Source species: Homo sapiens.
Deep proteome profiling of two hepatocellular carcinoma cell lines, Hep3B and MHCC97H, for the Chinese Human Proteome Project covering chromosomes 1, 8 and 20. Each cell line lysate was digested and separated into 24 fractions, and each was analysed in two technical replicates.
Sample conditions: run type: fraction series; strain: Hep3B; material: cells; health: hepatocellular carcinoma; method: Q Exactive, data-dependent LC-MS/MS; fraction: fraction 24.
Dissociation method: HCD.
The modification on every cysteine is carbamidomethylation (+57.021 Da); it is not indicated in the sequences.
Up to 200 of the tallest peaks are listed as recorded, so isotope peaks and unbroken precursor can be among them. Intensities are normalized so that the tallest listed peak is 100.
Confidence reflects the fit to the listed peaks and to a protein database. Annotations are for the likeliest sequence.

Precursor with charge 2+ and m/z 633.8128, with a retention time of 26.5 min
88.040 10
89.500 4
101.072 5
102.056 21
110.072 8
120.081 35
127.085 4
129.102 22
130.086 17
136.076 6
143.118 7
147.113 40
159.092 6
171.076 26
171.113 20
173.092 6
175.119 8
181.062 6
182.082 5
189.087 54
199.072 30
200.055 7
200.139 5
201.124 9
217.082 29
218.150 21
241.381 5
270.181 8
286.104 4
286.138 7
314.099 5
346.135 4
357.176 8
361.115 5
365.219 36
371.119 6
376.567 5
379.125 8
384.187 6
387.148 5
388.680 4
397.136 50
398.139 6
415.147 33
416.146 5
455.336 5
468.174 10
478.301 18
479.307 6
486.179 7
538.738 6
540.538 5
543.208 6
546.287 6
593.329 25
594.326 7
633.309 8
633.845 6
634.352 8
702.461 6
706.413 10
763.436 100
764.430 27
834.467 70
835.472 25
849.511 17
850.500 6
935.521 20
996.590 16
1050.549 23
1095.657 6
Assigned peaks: 88.04 (imm(D)); 102.06 (a(1)); 120.08 (imm(F)); 129.10 (y(1)-H2O); 130.09 (y(1)-NH3); 143.12 (int(GL-CO)); 147.11 (y(1)); 171.11 (int(GL)); 173.09 (int(TA)); 189.09 (a(2)); 199.07 (b(2)-H2O); 200.14 (y(2)-H2O); 201.12 (y(2)-NH3); 217.08 (b(2)); 218.15 (y(2)); 286.14 (int(GLD)); 314.10 (b(3)-H2O); 357.18 (int(AGLD)); 365.22 (y(3)); 415.15 (b(4)-H2O); 416.15 (b(4)-H2O isotope); 478.30 (y(4)); 479.31 (y(4) isotope); 486.18 (b(5)-H2O); 543.21 (b(6)-H2O); 593.33 (y(5)); 706.41 (y(6)); 763.44 (y(7)); 834.47 (y(8)); 835.47 (y(8) isotope); 935.52 (y(9)); 1050.55 (y(10))
Interpretation: ESN[Deamidated]TAGLDIFAK
Confidence: 0.99
Alternatives: -
Modified residues: deamidation on N3 | Formula: C55H87N13O21 | Monoisotopic mass: 1265.6139 Da | Mass error: -2.3 ppm | Share of listed intensity explained: 68% | Protein match: Chloride intracellular channel protein 1 (CLIC1, O00299) | Residues: 102-113 | Species: Homo sapiens | Neutral mass: 1265.611 Da | Order taken from the database: E1-S2